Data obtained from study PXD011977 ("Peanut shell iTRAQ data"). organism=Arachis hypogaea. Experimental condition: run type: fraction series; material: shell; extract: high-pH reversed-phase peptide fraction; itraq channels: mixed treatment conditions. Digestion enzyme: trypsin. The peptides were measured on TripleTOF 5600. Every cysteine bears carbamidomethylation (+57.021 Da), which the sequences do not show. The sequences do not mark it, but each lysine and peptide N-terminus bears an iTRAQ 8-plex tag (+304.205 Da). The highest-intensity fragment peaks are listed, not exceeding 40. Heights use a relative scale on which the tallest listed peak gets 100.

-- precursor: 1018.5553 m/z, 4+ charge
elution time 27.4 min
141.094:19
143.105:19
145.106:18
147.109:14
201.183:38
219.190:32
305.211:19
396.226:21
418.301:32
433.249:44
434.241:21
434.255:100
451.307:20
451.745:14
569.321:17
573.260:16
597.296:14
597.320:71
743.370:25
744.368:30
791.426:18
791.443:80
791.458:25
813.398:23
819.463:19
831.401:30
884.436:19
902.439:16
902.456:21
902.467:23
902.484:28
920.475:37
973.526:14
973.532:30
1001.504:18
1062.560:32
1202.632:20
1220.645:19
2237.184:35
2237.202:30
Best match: LSENATAAASIEVENKPSETSAIASAEPENK
Est. probability: 0.60
Peak labels: {"305.211": "whole tag", "396.226": "y4²⁺", "418.301": "b1", "451.745": "y5-H2O²⁺", "791.458": "y4", "819.463": "b5", "902.484": "b6-H2O", "973.526": "b7-H2O", "1062.560": "b8", "1202.632": "b10-H2O", "1220.645": "b10", "2237.202": "b16"}